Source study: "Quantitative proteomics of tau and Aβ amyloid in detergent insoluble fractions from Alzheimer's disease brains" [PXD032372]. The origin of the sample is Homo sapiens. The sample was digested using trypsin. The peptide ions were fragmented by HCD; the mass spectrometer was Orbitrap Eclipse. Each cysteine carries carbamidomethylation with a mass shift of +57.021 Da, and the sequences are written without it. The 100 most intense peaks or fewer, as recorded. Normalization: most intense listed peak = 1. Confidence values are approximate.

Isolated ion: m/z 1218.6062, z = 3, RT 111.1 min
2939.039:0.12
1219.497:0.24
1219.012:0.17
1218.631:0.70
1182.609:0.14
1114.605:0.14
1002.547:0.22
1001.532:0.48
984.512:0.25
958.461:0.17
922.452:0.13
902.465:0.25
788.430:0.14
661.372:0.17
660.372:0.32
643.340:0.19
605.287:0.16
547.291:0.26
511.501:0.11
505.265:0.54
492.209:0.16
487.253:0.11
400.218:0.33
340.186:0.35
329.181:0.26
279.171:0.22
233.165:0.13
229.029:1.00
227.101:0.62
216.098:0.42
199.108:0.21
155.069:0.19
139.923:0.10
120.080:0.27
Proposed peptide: TNIAFLQNVLNNQQFLAGTVDTQFIDENPELF
Assignment confidence: probable, 90%
Calculated monoisotopic mass: 3652.8049 Da
Mass error: -2.2 ppm
Share of listed intensity explained: 62%
Cleavages seen: 10 of 31
From protein: Pyruvate carboxylase, mitochondrial (PC, P11498)
Position in protein: 457-488
Stretches of unproven order: T1-N2, L10-N28, P29-E30, L31-F32
Ions assigned:
120.080	Imm-F
199.108	internal PE-CO
216.098	b2
227.101	internal PE
279.171	y2
329.181	b3
340.186	internal PEL
400.218	b4
487.253	y4-H2O
492.209	internal DTQF
505.265	y4
547.291	b5
643.340	b6-NH3
660.372	b6
661.372	b6 13C
788.430	b7
902.465	b8
958.461	y8-H2O
984.512	b9-NH3
1001.532	b9